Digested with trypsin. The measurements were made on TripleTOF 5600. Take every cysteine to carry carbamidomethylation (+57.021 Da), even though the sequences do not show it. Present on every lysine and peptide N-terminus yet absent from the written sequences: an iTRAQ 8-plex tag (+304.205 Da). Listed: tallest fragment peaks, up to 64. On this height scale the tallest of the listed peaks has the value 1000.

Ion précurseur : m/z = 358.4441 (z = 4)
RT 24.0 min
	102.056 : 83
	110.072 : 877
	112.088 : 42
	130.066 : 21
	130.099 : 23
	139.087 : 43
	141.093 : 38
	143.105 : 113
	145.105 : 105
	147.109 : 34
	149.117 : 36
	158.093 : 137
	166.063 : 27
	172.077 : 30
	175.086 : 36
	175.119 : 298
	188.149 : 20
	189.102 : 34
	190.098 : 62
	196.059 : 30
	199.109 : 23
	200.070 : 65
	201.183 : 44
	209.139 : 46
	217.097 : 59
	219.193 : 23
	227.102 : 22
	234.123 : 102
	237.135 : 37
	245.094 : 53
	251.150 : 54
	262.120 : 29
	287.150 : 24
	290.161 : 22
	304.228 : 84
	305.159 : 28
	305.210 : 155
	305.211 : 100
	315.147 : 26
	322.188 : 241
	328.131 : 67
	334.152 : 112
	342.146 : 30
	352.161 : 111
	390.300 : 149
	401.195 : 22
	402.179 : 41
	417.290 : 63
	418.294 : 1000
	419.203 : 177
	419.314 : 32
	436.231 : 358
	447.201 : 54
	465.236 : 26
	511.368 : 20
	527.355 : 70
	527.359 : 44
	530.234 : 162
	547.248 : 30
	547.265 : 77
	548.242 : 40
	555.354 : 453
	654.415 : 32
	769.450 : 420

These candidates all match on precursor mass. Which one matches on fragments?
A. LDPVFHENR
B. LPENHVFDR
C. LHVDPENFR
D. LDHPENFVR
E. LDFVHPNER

Candidate C: LHVDPENFR.

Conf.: 99%
Matched peaks: y1 at 175.119; y2 at 322.188; y3 at 436.231; b1 at 418.294; b2 at 555.354; b3 at 654.415; b4 at 769.450; y1-NH3 at 158.093; y2-NH3 at 305.159; y3-NH3 at 419.203; y4-H2O at 547.265; y4-NH3 at 548.242; a1 at 390.300; a2 at 527.359; int PE-CO at 199.109; int HV-CO at 209.139; int PE at 227.102; int NF-CO at 234.123; int HV at 237.135; int NF at 262.120; int HVD at 352.161; imm E at 102.056; imm H at 110.072; imm R-NH3 at 112.088; tag ion at 305.211